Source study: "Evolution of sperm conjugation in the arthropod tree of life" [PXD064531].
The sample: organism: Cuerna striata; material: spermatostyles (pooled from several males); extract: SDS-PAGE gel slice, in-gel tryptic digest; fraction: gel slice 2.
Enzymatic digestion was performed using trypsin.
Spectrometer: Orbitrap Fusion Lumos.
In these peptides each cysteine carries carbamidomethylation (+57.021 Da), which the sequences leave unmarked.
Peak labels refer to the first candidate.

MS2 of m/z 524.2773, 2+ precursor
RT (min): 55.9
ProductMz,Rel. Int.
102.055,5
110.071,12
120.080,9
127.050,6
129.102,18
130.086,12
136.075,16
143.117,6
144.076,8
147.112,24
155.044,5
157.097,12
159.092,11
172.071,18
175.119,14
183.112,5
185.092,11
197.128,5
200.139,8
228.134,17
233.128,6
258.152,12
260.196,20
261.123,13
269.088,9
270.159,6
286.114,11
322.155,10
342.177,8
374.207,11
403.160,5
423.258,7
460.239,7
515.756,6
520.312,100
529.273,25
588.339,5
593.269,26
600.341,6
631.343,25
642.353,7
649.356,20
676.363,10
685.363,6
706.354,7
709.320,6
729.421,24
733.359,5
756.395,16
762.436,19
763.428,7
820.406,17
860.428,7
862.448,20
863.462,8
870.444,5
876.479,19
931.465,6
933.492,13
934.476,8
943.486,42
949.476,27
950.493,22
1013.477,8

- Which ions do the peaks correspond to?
  147.112 (y1); 260.196 (y2); 423.258 (y3); 520.312 (y4); 649.356 (y5); 762.436 (y6); 876.479 (y7); 172.071 (b2); 286.114 (b3); 129.102 (y1-H2O); 130.086 (y1-NH3); 631.343 (y5-H2O); 155.044 (b2-NH3); 269.088 (b3-NH3); 144.076 (a2); 374.207 (int(PYL)); 102.055 (imm E); 136.075 (imm Y)

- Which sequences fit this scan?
  1. NGNLEPYLK - high